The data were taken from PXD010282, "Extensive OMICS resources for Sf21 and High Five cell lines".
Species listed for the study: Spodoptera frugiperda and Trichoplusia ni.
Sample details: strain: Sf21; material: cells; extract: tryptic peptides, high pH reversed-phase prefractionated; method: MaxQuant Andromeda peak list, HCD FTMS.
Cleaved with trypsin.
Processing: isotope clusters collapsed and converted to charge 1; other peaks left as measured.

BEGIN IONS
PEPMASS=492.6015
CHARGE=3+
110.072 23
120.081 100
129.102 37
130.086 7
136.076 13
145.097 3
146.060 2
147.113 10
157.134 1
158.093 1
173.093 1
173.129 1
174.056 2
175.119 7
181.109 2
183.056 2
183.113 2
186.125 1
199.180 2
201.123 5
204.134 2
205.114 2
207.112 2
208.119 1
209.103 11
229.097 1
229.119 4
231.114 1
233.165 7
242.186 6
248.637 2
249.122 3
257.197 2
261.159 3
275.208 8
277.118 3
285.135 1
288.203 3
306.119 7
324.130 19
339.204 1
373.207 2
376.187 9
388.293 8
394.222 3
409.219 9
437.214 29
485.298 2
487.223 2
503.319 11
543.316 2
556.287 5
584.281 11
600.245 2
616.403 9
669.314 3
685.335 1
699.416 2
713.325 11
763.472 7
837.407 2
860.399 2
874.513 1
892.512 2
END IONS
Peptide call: HADIFEFLDLKK
Conf.: 0.99
Mods: none | Monoisotopic mass: 1474.7820 Da | Precursor mass error: +0.4 ppm | Explained intensity: 83% | Bonds covered: 10 of 11 | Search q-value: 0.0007 | Precursor neutral mass: 1474.783 Da | Termini: one end was not made by the enzyme | Order not shown by the fragments: H1-A2
Annotated peaks:
m/z 120.081: imm F
m/z 129.102: y1-18
m/z 437.214: b4
m/z 110.072: imm H
m/z 324.130: b3
m/z 713.325: b6
m/z 503.319: y4
m/z 584.281: b5
m/z 209.103: b2
m/z 147.113: y1
m/z 616.403: y5
m/z 376.187: internal DIF
m/z 409.219: a4
m/z 275.208: y2
m/z 388.293: y3
m/z 306.119: b3-18
m/z 233.165: internal IF-28
m/z 763.472: y6
m/z 130.086: y1-17
m/z 242.186: internal LK
m/z 201.123: internal DI-28
m/z 556.287: a5
m/z 229.119: internal DI
m/z 261.159: internal IF
m/z 277.118: internal FE
m/z 249.122: internal FE-28
m/z 181.109: a2
m/z 860.399: b7
m/z 257.197: y2-18
m/z 892.512: y7
m/z 685.335: a6